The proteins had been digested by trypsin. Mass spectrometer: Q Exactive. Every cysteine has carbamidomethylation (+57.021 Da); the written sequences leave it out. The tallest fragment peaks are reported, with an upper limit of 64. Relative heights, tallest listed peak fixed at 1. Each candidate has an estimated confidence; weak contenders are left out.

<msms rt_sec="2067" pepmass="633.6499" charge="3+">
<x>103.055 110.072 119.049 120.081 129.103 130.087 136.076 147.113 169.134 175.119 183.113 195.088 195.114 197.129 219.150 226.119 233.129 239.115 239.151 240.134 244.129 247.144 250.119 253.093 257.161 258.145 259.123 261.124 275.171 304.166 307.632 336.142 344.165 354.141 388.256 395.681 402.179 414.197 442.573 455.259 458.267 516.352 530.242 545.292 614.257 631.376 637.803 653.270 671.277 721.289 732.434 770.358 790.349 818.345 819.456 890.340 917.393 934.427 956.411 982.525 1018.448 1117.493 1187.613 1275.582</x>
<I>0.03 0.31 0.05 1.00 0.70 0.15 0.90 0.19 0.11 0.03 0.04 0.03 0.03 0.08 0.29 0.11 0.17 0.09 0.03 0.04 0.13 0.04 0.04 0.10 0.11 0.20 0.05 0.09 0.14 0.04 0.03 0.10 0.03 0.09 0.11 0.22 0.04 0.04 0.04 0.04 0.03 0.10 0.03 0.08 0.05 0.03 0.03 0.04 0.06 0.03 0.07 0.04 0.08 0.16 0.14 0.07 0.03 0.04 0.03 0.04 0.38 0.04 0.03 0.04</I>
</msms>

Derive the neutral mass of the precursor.
(m/z − 1.00728) × 3 = 1897.928 Da.

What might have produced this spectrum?
VPYTHDGFYSTDKIQK
Assignment confidence: confident, 99%
Also possible: -

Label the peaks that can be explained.
y1 +K (147.113) | y2 +Q (275.171) | y3 +I (388.256) | y4 +K (516.352) | y5 +D (631.376) | y6 +T (732.434) | y7 +S (819.456) | y8 +Y (982.525) | b2 +VP (197.129) | b7 (770.358) | y1-H2O (129.103) | y1-NH3 (130.087) | y2-H2O (257.161) | y2-NH3 (258.145) | a2 (169.134) | int(PY-CO) (233.129) | int(TH) (239.115) | int(DK) (244.129) | int(HD) (253.093) | int(PY) (261.124) | int(THD) (354.141) | int(YTH) (402.179) | int(PYTHD) (614.257) | int(PYTHDG) (671.277) | immonium H (110.072) | immonium F (120.081) | immonium Y (136.076)

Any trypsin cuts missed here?
After K13; 1 in total.